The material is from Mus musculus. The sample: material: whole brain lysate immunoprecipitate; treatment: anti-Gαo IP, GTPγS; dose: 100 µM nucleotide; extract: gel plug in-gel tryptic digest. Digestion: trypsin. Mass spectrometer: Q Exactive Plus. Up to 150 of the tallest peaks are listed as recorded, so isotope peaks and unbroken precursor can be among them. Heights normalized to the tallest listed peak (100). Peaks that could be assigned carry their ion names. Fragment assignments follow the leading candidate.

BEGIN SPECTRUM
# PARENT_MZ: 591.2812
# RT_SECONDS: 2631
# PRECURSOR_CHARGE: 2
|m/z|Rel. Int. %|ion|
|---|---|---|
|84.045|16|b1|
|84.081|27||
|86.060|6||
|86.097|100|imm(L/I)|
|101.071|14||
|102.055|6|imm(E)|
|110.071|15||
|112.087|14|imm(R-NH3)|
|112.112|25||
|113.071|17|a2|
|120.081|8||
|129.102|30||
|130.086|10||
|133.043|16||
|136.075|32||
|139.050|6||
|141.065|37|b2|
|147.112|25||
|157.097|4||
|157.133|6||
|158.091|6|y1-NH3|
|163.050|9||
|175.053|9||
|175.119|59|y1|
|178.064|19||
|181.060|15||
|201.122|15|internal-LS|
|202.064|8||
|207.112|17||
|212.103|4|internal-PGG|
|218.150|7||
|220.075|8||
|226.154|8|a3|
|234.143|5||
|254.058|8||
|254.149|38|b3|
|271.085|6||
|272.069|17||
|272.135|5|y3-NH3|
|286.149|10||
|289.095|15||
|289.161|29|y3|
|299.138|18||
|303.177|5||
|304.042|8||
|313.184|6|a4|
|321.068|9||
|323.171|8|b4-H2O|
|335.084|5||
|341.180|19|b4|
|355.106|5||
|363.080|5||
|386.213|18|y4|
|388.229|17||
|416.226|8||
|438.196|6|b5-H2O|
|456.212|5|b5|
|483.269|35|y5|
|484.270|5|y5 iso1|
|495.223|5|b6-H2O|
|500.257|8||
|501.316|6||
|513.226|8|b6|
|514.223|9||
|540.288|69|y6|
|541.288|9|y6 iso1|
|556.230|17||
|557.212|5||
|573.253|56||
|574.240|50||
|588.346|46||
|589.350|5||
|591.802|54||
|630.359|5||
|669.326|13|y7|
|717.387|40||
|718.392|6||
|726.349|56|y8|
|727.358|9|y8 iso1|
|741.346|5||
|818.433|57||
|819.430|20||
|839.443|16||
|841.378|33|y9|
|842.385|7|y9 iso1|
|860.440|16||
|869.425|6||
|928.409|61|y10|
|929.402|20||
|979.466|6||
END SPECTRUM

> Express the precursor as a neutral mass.
In daltons, 1180.548, from (m/z − 1.00728) × 2.

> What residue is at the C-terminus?
R = arginine.

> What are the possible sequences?
[Delta:H(2)C(2)]-GGLSDGEGPPGGR
Assignment confidence: 0.90

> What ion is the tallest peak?
m/z 86.097, ion imm(L/I), the immonium ion of leucine or isoleucine.

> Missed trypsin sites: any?
Missed sites: 0.

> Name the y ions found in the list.
y1, y3, y4, y5, y6, y7, y8, y9 and y10.

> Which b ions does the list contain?
b1, b2, b3, b4, b5 and b6.